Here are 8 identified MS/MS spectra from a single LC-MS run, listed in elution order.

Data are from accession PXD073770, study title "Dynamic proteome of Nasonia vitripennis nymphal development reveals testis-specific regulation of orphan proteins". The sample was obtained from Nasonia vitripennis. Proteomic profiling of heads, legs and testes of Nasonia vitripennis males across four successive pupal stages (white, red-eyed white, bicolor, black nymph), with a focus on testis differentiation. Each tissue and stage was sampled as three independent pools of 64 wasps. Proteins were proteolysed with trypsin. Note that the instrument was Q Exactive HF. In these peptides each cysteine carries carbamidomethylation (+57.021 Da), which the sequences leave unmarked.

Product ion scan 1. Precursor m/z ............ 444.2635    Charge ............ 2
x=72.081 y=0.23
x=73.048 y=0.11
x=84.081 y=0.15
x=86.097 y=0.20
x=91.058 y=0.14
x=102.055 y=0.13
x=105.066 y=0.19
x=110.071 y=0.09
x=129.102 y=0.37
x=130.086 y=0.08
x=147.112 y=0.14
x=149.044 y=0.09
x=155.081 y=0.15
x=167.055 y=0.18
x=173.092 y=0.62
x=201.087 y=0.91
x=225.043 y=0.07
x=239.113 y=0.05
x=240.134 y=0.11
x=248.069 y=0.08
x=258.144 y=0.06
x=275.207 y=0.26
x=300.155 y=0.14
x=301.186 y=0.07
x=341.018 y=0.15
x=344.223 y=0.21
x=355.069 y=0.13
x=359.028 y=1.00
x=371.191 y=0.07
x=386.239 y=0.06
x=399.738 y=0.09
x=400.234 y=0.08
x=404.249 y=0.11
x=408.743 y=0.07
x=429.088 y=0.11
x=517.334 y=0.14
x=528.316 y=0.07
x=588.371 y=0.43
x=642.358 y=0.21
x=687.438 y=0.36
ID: AEVAIEKK [99%]
Fragment ions: {"147.112": "y1 +K", "275.207": "y2 +K", "404.249": "y3 +E", "517.334": "y4 +I", "588.371": "y5 +A", "687.438": "y6 +V", "344.223": "y6²⁺", "408.743": "y7²⁺ +E", "201.087": "b2 +AE", "300.155": "b3 +V", "371.191": "b4 +A", "129.102": "y1-H2O", "130.086": "y1-NH3", "386.239": "y3-H2O", "399.738": "y7-H2O²⁺", "400.234": "y7-NH3²⁺", "173.092": "a2", "240.134": "internal-EK-H2O", "258.144": "internal-EK", "72.081": "Imm-V", "84.081": "Imm-K-NH3", "86.097": "Imm-L/I", "102.055": "Imm-E"}

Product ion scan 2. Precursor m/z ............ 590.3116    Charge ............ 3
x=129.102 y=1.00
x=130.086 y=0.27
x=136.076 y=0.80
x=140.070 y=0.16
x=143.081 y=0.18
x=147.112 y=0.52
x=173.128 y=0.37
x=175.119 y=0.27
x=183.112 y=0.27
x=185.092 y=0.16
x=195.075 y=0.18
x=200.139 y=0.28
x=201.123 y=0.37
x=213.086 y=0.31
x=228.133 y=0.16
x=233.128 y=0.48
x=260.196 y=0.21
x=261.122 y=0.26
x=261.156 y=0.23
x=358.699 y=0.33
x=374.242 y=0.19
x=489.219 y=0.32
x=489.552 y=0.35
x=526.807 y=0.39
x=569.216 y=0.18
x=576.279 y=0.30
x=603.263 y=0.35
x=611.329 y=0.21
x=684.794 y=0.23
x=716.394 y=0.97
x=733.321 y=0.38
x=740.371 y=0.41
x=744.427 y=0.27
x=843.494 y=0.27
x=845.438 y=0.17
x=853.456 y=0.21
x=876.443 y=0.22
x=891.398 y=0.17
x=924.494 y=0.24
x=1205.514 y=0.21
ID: FLHNVELAEPTNEKK [99%]
Fragment ions: {"147.112": "y1 +K", "716.394": "y6", "358.699": "y6²⁺", "845.438": "y7 +E", "611.329": "b5", "740.371": "b6 +E", "853.456": "b7 +L", "924.494": "b8 +A", "129.102": "y1-H2O", "130.086": "y1-NH3"}

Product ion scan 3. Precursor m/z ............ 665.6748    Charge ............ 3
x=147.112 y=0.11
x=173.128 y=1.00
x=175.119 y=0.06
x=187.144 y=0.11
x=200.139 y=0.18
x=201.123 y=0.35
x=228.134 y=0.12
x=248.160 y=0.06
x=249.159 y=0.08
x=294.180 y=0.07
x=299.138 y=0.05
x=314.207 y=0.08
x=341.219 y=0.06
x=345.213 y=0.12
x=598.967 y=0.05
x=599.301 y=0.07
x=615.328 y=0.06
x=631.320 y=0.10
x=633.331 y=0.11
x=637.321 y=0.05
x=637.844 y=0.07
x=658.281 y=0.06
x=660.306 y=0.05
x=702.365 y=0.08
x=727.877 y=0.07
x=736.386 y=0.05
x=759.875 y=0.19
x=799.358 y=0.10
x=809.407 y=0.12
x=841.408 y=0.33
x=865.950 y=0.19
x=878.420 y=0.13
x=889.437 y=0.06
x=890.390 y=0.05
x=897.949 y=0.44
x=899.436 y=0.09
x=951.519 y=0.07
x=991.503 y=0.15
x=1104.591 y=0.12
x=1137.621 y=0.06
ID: SILYDEHSVSKVEM[Oxidation]ITK [99%]
Fragment ions: {"147.112": "y1 +K", "248.160": "y2 +T", "637.321": "y5 +EM[Oxidation]I", "736.386": "y6 +V", "951.519": "y8 +SK", "1137.621": "y10 +SV", "637.844": "y11²⁺ +H", "702.365": "y12²⁺ +E", "759.875": "y13²⁺ +D", "841.408": "y14²⁺ +Y", "897.949": "y15²⁺ +L", "598.967": "y15³⁺", "201.123": "b2 +SI", "314.207": "b3 +L", "727.877": "y13-CH4SO²⁺", "809.407": "y14-CH4SO²⁺", "865.950": "y15-CH4SO²⁺", "889.437": "y15-NH3²⁺", "173.128": "a2", "599.301": "y15³⁺ 13C"}
Probably mixed in: NIILSNGASDSIK (2+, m/z 666.36): b2 228.134, b3 341.219, y9 878.420, y10 991.503, y11 1104.591

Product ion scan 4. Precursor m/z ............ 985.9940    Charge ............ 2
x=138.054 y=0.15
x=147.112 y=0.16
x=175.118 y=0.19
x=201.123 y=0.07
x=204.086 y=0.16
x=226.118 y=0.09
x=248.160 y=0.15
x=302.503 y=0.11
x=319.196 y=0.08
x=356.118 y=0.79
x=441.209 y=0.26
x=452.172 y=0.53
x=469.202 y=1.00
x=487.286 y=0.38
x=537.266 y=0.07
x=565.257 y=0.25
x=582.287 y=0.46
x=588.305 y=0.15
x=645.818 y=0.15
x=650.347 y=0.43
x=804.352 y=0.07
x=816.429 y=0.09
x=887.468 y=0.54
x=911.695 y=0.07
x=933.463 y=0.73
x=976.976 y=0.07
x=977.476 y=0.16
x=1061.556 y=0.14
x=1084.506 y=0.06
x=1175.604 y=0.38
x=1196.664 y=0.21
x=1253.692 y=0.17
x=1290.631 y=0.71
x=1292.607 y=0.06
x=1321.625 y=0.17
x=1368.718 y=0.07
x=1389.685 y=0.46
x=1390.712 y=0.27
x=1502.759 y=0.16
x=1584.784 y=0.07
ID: EVASTDDGPLVANTAQNLR [90%]
Fragment ions: {"175.118": "y1 +R", "816.429": "y7", "887.468": "y8 +A", "1196.664": "y11 +PLV", "1253.692": "y12 +G", "1368.718": "y13 +D", "1584.784": "y15 +TD", "1084.506": "b11", "201.123": "a2", "976.976": "prec-H2O²⁺", "977.476": "prec-NH3²⁺"}

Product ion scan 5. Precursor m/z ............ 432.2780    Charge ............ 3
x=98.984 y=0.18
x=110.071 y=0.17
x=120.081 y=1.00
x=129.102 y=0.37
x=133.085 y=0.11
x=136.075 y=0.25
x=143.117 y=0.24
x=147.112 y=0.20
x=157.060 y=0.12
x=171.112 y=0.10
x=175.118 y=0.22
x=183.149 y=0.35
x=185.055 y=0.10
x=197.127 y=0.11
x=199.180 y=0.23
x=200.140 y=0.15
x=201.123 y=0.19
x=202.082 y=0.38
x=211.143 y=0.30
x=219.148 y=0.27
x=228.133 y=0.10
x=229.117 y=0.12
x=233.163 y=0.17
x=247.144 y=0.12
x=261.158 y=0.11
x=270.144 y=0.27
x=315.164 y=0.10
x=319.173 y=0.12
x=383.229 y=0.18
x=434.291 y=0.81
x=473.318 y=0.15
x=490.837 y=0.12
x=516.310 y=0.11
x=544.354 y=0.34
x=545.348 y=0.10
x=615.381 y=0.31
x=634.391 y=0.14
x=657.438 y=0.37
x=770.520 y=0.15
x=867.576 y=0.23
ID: SNIIPLIAGLRK [99%]
Fragment ions: {"147.112": "y1 +K", "473.318": "y4 +GLR", "544.354": "y5 +A", "657.438": "y6 +I", "770.520": "y7 +L", "867.576": "y8 +P", "434.291": "y8²⁺", "490.837": "y9²⁺ +I", "202.082": "b2 +SN", "315.164": "b3 +I", "129.102": "y1-H2O", "200.140": "y3-NH3²⁺", "185.055": "b2-NH3"}

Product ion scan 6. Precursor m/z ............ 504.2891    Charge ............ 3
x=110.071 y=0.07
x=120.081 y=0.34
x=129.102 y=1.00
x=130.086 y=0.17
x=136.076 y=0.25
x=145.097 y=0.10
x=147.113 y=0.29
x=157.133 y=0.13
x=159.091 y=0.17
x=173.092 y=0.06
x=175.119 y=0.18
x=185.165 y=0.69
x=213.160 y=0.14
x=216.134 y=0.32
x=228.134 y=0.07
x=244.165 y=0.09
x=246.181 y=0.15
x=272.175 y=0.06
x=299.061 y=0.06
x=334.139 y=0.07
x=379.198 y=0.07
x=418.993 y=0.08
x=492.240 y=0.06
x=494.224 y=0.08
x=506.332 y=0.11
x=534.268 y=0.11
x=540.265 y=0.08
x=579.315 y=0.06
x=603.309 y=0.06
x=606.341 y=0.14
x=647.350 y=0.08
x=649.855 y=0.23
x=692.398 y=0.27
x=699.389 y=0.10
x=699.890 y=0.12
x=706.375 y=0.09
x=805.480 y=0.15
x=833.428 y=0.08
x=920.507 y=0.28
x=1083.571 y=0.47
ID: IVSKYDLGEFLVK [99%]
Fragment ions: {"147.113": "y1 +K", "246.181": "y2 +V", "506.332": "y4 +FL", "692.398": "y6 +GE", "805.480": "y7 +L", "920.507": "y8 +D", "1083.571": "y9 +Y", "606.341": "y10²⁺ +K", "649.855": "y11²⁺ +S", "699.389": "y12²⁺ +V", "213.160": "b2 +IV", "706.375": "b6", "129.102": "y1-H2O", "130.086": "y1-NH3", "185.165": "a2", "216.134": "internal-SK", "334.139": "internal-GEF", "379.198": "internal-SKY", "494.224": "internal-SKYD", "120.081": "Imm-F", "136.076": "Imm-Y", "699.890": "y12²⁺ 13C"}

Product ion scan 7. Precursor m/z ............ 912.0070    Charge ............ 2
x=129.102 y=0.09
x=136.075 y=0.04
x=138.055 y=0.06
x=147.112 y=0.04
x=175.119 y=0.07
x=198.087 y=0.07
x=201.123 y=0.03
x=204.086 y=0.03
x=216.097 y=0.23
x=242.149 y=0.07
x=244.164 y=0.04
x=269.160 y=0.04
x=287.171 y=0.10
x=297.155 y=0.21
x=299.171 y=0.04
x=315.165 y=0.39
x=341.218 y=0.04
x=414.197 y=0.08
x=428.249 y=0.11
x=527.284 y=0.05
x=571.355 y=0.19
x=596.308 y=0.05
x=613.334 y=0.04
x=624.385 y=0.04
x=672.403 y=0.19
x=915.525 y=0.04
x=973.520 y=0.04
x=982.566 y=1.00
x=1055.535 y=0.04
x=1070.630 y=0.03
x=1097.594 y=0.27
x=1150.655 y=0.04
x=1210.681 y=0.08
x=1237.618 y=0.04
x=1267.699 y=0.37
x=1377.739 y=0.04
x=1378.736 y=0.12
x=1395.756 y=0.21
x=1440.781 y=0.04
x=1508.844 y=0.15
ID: NTVIQGLDPNVTPSIVR [99%]
Fragment ions: {"175.119": "y1 +R", "571.355": "y5", "672.403": "y6 +T", "982.566": "y9 +PNV", "1097.594": "y10 +D", "1210.681": "y11 +L", "1267.699": "y12 +G", "1395.756": "y13 +Q", "1508.844": "y14 +I", "216.097": "b2 +NT", "315.165": "b3 +V", "428.249": "b4 +I", "613.334": "b6 +QG", "1377.739": "y13-H2O", "1378.736": "y13-NH3", "198.087": "b2-H2O", "297.155": "b3-H2O", "596.308": "b6-NH3", "287.171": "a3", "201.123": "internal-TV", "242.149": "internal-IQ", "299.171": "internal-IQG", "341.218": "internal-VIQ", "414.197": "internal-QGLD"}

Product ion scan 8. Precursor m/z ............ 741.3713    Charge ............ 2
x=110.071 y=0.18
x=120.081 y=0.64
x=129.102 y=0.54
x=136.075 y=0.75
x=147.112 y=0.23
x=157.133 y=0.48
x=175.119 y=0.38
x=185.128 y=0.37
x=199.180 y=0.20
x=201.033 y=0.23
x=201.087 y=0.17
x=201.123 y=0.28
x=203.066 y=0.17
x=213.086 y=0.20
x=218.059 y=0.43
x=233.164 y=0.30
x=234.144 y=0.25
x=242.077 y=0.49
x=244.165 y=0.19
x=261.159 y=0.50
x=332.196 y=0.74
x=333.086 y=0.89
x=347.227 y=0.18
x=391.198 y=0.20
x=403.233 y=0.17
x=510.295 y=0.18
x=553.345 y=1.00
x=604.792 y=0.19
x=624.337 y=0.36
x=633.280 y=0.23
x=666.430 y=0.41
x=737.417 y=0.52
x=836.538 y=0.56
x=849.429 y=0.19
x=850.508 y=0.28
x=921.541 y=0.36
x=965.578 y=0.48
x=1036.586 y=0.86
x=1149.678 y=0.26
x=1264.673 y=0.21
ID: GCDLDAIINYLSK [99%]
Fragment ions: {"147.112": "y1 +K", "234.144": "y2 +S", "347.227": "y3 +L", "510.295": "y4 +Y", "624.337": "y5 +N", "737.417": "y6 +I", "850.508": "y7 +I", "921.541": "y8 +A", "1264.673": "y11 +DLD", "218.059": "b2 +GC", "333.086": "b3 +D", "129.102": "y1-H2O", "391.198": "internal-INY", "136.075": "Imm-Y"}
Probably mixed in: IFALAEGILPPIAR (2+, m/z 740.95): y1 175.119, b2 261.159, b3 332.196, y5 553.345, y6 666.430, y8 836.538, y9 965.578